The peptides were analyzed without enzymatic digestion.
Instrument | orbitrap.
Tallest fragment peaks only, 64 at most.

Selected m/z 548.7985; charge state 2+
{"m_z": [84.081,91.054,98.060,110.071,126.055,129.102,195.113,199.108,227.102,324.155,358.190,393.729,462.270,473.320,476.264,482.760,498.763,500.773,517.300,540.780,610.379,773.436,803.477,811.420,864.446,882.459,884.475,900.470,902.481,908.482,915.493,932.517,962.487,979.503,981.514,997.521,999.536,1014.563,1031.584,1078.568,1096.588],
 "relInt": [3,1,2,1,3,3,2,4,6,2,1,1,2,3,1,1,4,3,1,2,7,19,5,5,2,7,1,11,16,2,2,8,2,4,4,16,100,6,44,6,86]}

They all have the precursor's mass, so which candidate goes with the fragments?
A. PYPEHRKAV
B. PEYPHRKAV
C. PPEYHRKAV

Selected: C, PPEYHRKAV.

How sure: confident
Assigned peaks:
* 473.320 = y4
* 610.379 = y5
* 773.436 = y6
* 902.481 = y7
* 999.536 = y8
* 195.113 = b2
* 324.155 = b3
* 908.482 = b7
* 979.503 = b8
* 884.475 = y7-H2O
* 981.514 = y8-H2O
* 962.487 = b8-NH3
* 1096.588 = precursor
* 199.108 = internal PE-CO
* 227.102 = internal PE
* 811.420 = internal PEYHRK
* 84.081 = imm(K-NH3)
* 110.071 = imm(H)